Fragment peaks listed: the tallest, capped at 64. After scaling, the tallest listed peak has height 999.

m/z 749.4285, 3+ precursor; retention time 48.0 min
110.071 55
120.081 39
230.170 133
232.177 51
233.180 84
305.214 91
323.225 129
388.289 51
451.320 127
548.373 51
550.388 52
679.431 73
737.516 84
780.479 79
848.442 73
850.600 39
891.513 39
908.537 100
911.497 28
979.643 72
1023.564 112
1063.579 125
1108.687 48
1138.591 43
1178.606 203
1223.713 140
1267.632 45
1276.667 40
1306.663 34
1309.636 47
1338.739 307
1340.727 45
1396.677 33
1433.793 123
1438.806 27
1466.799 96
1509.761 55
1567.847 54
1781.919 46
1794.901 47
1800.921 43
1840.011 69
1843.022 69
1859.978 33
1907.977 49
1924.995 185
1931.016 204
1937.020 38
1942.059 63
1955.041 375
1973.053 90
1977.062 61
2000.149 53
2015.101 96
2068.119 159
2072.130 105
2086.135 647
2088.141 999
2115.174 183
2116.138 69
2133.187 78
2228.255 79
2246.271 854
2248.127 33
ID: [TMTpro]-K[TMTpro]LEEDDQTK[TMTpro]DI (very strong, 99%)
Mods: a TMTpro tag on the N-terminus, a TMTpro tag on K1 and a TMTpro tag on K9
Theoretical neutral mass: 2245.2623 Da
Precursor mass error: +0.6 ppm
Bonds covered: 10 of 10
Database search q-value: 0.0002
From protein: YEATS domain-containing protein 4 (Yeats4, A6IGR9)
Residues: 217-227
Residues whose order the peaks leave open: none
Fragment ions:
110.071 55 n/a
120.081 39 n/a
230.170 133 n/a
232.177 51 n/a
233.180 84 n/a
305.214 91 intact tag
323.225 129 n/a
388.289 51 n/a
451.320 127 n/a
548.373 51 n/a
550.388 52 n/a
679.431 73 y3
737.516 84 b1
780.479 79 y4
848.442 73 n/a
850.600 39 b2
891.513 39 y5-17
908.537 100 y5
911.497 28 n/a
979.643 72 b3
1023.564 112 y6
1063.579 125 n/a
1108.687 48 b4
1138.591 43 y7
1178.606 203 n/a
1223.713 140 b5
1267.632 45 y8
1276.667 40 n/a
1306.663 34 n/a
1309.636 47 n/a
1338.739 307 b6
1340.727 45 n/a
1396.677 33 y9
1433.793 123 n/a
1438.806 27 a7
1466.799 96 b7
1509.761 55 y10
1567.847 54 b8
1781.919 46 n/a
1794.901 47 n/a
1800.921 43 n/a
1840.011 69 n/a
1843.022 69 n/a
1859.978 33 n/a
1907.977 49 n/a
1924.995 185 n/a
1931.016 204 n/a
1937.020 38 n/a
1942.059 63 n/a
1955.041 375 n/a
1973.053 90 n/a
1977.062 61 n/a
2000.149 53 b9
2015.101 96 n/a
2068.119 159 n/a
2072.130 105 n/a
2086.135 647 n/a
2088.141 999 n/a
2115.174 183 b10
2116.138 69 n/a
2133.187 78 n/a
2228.255 79 n/a
2246.271 854 p
2248.127 33 n/a

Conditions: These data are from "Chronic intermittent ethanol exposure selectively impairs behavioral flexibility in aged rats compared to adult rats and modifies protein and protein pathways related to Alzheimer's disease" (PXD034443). The sample was sourced from Rattus norvegicus. The sample: material: hippocampus; time: aged (70 weeks old at start); tmt mix: ethanol gavage and water gavage rats; fraction: 20. Digestion protease: trypsin. Instrument | Q Exactive HF.